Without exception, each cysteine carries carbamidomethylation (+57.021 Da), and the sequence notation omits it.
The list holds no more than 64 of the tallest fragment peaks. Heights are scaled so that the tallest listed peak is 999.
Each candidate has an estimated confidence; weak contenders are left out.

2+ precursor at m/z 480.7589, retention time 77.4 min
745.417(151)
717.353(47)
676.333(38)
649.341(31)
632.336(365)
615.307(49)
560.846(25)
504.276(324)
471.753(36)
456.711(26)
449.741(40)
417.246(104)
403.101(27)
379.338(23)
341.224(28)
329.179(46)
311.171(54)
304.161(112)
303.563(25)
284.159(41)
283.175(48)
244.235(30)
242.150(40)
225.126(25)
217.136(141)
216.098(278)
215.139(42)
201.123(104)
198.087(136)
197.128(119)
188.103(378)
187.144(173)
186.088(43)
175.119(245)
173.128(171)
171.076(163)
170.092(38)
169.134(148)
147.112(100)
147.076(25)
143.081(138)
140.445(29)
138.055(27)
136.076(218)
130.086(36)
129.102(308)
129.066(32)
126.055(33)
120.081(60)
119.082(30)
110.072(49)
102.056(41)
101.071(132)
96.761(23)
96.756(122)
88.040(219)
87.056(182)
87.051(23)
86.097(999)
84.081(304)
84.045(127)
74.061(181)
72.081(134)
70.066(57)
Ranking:
- NTLQSLER 0.99
Molecular formula: C39H69N13O15 | Mass error: -0.4 ppm | Backbone bonds with an ion: 6 of 7 | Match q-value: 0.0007 | Neutral mass: 959.503 Da | Order not fixed by the main ion series: N1-T2
Peaks accounted for:
  86.10 L/I immonium
  188.10 a2
  632.34 y5
  504.28 y4
  216.10 b2
  175.12 y1
  87.06 a1
  74.06 T immonium
  187.14 internal-TL-28
  173.13 internal-SL-28
  745.42 y6
  198.09 b2-18
  101.07 Q immonium
  84.05 E-18 immonium
  197.13 internal-TL-18
  304.16 y2
  201.12 internal-SL
  417.25 y3
  311.17 b3-18
  615.31 y5-17
  329.18 b3
  215.14 internal-TL
  102.06 E immonium
  242.15 internal-LQ
  471.75 precursor-18(2+)

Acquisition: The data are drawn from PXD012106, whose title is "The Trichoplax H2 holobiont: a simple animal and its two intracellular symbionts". The biological material was derived from Trichoplax sp. H2. The sample: material: whole animals. The proteins were cleaved with trypsin. Instrument and fragmentation method: Q Exactive, HCD.